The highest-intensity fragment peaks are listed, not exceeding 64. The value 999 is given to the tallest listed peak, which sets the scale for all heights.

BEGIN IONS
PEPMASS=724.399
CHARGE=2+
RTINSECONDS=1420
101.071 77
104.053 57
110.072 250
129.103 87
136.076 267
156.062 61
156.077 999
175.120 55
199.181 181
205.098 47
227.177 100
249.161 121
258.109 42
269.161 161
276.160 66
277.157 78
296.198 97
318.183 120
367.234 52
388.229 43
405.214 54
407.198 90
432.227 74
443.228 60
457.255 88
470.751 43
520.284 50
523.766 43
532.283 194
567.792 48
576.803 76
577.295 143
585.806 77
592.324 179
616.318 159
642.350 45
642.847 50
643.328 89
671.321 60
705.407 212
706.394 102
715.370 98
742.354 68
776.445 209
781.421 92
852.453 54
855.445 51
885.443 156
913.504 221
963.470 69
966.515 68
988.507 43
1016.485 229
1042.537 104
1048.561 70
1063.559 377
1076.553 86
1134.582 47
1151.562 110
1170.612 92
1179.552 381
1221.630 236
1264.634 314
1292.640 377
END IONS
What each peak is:
| m/z | ion |
|---|---|
| 175.120 | y1 |
| 781.421 | y7 |
| 852.453 | y8 |
| 966.515 | y9 |
| 1063.559 | y10 |
| 532.283 | y10(2+) |
| 1134.582 | y11 |
| 567.792 | y11(2+) |
| 1221.630 | y12 |
| 227.177 | b2 |
| 523.766 | y10-17(2+) |
| 296.198 | b3-18 |
| 367.234 | b4-18 |
| 706.394 | b8-18 |
| 199.181 | a2 |
| 136.076 | imm(Y) |
Candidate: IISAPNAGTSVYVR
Chance of being right: 0.90
Calculated monoisotopic mass: 1446.7831 Da
Share of listed intensity explained: 24%
Cleavages seen: 7 of 13
Protein: histidine kinase (SAMN02745219_00215, A0A1M6ANE7)
Protein positions: 407-420
Measured neutral mass: 1446.783 Da

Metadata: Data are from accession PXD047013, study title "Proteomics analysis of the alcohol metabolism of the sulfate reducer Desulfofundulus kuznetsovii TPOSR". The sample was taken from Desulfofundulus sp. TPOSR. Sample details: strain: TPOSR (DSM 110707); genome: GCF_011393055.1; material: cells; treatment: lactate (20 mM) as electron donor; time: mid-exponential phase. The proteins were cleaved with trypsin. The fragmentation method was HCD, and the measurements were made on Orbitrap Exploris 480.